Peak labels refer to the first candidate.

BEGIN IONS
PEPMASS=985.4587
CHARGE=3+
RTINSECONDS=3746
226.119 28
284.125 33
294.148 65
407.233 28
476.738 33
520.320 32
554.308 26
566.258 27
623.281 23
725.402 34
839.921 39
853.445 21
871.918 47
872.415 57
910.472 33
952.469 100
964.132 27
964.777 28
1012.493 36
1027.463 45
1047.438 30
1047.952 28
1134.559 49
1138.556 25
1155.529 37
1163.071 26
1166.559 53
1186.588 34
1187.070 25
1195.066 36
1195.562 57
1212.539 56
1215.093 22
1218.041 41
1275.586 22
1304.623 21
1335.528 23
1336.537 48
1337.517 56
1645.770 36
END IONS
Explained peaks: 294.148 y2, 407.233 y3, 520.320 y4, 1645.770 y14, 871.918 y15++, 1166.559 y21++, 1195.066 y22++, 284.125 b3, 566.258 b6, 623.281 b7, 1027.463 b11, 1155.529 b12, 1212.539 b13, 1047.438 b21++, 1218.041 b24++, 839.921 y15-CH4SO++, 1134.559 y21-CH4SO++, 1163.071 y22-CH4SO++, 964.132 precursor-CH4SO+++, 872.415 y15++ isotope, 1195.562 y22++ isotope
Sequences that fit:
- GPEGPQGPP[Oxidation]GHQGPPGPDEC[Carbamidomethyl]EILDIIM[Oxidation]K: 0.35

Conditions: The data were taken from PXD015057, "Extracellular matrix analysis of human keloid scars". Taxonomy: Homo sapiens. The sample: material: dermis (de-epithelialized skin); extract: 4 M guanidine hydrochloride (integral ECM fraction). Digestion: trypsin. Instrument = Q Exactive.